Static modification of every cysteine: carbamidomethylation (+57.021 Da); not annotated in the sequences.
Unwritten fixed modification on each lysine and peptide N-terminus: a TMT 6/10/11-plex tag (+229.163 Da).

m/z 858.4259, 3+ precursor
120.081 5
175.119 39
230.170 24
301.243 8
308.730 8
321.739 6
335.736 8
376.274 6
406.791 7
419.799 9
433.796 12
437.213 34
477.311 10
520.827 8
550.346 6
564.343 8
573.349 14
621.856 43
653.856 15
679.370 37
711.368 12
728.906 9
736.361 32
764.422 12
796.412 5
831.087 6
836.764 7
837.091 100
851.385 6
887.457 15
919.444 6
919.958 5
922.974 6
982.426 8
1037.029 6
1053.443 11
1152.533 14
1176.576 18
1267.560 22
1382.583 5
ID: M[Oxidation]KPVSSSN[Deamidated]DVAMDALDFDR
Conf.: strong, 85%
Other contenders: none close
Modifications: oxidation on M1 and deamidation on N8; Explained intensity: 52%; Cleavages seen: 8 of 18; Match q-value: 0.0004; Observed mass: 2572.256 Da
Assigned peaks:
- Imm-F, 120.081
- y1, 175.119
- whole tag, 230.170
- y3, 437.213
- b8++, 653.856
- b9++, 711.368
- y6, 736.361
- precursor-CH4SO+++, 837.091
- y7, 851.385
- y8, 982.426
- y10, 1152.533
- y11, 1267.560
- y12, 1382.583

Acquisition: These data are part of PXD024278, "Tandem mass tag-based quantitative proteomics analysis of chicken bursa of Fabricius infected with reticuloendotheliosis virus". organism=Gallus gallus. The sample: strain: specific-pathogen-free chicken; material: bursa of Fabricius; fraction: 5. Protease used: trypsin. Instrument: Q Exactive Plus; fragmentation: HCD.